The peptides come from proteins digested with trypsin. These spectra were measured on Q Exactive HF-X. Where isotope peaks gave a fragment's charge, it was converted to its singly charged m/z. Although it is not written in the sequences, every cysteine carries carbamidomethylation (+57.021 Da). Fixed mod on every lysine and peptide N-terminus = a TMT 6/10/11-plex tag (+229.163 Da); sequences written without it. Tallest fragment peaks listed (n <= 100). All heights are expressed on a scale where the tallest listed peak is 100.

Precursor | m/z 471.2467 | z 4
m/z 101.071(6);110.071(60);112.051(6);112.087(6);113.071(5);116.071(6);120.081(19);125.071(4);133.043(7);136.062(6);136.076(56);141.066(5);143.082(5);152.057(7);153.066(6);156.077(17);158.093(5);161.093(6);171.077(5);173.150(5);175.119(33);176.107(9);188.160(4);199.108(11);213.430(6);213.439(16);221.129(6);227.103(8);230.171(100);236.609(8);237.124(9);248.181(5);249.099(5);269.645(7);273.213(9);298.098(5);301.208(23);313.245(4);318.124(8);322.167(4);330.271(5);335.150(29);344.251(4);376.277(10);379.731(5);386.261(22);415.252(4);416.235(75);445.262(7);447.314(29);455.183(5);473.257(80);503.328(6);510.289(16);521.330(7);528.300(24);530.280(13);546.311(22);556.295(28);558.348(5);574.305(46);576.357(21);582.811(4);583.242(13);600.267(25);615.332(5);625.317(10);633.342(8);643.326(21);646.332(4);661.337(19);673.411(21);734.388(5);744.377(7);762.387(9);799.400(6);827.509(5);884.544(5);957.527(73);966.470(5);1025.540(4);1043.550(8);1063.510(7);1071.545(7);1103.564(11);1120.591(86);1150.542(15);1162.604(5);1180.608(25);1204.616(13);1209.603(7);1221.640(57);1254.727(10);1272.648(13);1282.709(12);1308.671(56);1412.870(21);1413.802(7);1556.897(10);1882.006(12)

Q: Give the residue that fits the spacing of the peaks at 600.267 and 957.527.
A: It works out to 357.260, which fits lysine (K) with a TMT 6/10/11-plex tag (residue mass 357.258).

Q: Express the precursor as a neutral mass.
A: 1880.958 Da, which is the difference m/z − 1.00728 multiplied by 4.

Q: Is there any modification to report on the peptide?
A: Modifications to report: none.

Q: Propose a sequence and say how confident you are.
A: ADGTSTYKQHCR (99%)

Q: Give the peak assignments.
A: [(101.071, "imm. Q"), (110.071, "imm. H"), (112.087, "imm. R-NH3"), (133.043, "imm. C(cam)"), (136.076, "imm. Y"), (158.093, "y1-NH3"), (175.119, "y1"), (230.171, "tag ion"), (236.609, "y3²⁺"), (273.213, "a1"), (298.098, "internal-HC"), (301.208, "b1"), (318.124, "y2-NH3"), (335.150, "y2"), (416.235, "b2"), (445.262, "a3"), (455.183, "y3-NH3"), (473.257, "b3"), (521.330, "internal-YK"), (546.311, "a4"), (556.295, "b4-H2O"), (574.305, "b4"), (583.242, "y4-NH3"), (600.267, "y4"), (633.342, "b8-NH3²⁺"), (643.326, "b5-H2O"), (646.332, "y8-NH3²⁺"), (661.337, "b5"), (734.388, "a6"), (744.377, "b6-H2O"), (762.387, "b6"), (957.527, "y5"), (1103.564, "y6-NH3"), (1120.591, "y6"), (1204.616, "y7-NH3"), (1221.640, "y7"), (1282.709, "b8"), (1308.671, "y8")]

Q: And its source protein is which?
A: E3 ubiquitin-protein ligase TRAF7 (TRAF7, Q6Q0C0), residues 47 to 58.

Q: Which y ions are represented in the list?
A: y1, y2, y3, y4, y5, y6, y7 and y8.